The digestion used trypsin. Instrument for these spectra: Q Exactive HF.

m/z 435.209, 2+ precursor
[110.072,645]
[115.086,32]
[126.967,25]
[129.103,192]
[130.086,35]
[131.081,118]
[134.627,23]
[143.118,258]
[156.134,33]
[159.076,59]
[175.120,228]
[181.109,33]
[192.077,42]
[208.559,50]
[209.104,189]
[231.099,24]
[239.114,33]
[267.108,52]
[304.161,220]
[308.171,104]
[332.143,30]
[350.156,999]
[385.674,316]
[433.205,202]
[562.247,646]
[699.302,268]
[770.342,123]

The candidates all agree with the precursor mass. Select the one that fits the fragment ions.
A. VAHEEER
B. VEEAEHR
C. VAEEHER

A
Matches among the b and y ions: 9 for A, 3 for B and 6 for C.

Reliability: 99%
Assignments: 110.072 immonium H, 143.118 a2+, 175.120 y1+, 181.109 int(AH-CO), 209.104 int(AH), 239.114 int(HE-CO), 267.108 int(HE), 304.161 y2+, 308.171 b3+, 350.156 y5++, 385.674 y6++, 433.205 y3+, 562.247 y4+, 699.302 y5+, 770.342 y6+